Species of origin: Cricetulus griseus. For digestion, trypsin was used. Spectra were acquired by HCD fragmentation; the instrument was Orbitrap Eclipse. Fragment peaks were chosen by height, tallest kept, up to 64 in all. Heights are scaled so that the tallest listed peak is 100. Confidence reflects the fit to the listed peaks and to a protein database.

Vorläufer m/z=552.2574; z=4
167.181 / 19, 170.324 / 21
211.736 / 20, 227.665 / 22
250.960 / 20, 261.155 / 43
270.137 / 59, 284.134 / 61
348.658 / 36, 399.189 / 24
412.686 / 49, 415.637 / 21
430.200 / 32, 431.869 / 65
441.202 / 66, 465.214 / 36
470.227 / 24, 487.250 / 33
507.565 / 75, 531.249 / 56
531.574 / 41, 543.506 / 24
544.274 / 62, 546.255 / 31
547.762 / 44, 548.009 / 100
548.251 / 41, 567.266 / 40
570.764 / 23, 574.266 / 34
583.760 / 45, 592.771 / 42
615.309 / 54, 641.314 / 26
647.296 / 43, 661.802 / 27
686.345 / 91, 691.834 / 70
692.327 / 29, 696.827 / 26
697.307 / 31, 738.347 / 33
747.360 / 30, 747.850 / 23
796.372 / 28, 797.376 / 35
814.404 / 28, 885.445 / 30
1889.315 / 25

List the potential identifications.
RSEGHEQTTTGHAQAAGPEGGK
Estimated confidence: 99%

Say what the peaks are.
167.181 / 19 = ?, 170.324 / 21 = ?
211.736 / 20 = ?, 227.665 / 22 = ?
250.960 / 20 = ?, 261.155 / 43 = y3
270.137 / 59 = ?, 284.134 / 61 = b5++
348.658 / 36 = b6++, 399.189 / 24 = y9-NH3++
412.686 / 49 = b7++, 415.637 / 21 = ?
430.200 / 32 = b4, 431.869 / 65 = ?
441.202 / 66 = b12+++, 465.214 / 36 = ?
470.227 / 24 = y5-NH3, 487.250 / 33 = y5
507.565 / 75 = b14+++, 531.249 / 56 = b15+++
531.574 / 41 = ?, 543.506 / 24 = ?
544.274 / 62 = y6, 546.255 / 31 = ?
547.762 / 44 = prec-H2O++++, 548.009 / 100 = prec-NH3++++
548.251 / 41 = ?, 567.266 / 40 = b5
570.764 / 23 = ?, 574.266 / 34 = ?
583.760 / 45 = b11-H2O++, 592.771 / 42 = b11++
615.309 / 54 = y7, 641.314 / 26 = y14++
647.296 / 43 = ?, 661.802 / 27 = ?
686.345 / 91 = y8, 691.834 / 70 = y15++
692.327 / 29 = ?, 696.827 / 26 = b13++
697.307 / 31 = ?, 738.347 / 33 = ?
747.360 / 30 = y16-NH3++, 747.850 / 23 = ?
796.372 / 28 = b15++, 797.376 / 35 = y9-NH3
814.404 / 28 = y9, 885.445 / 30 = y10
1889.315 / 25 = ?

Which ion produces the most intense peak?
m/z 548.009 is due to prec-NH3++++, that is, the whole peptide after loss of ammonia.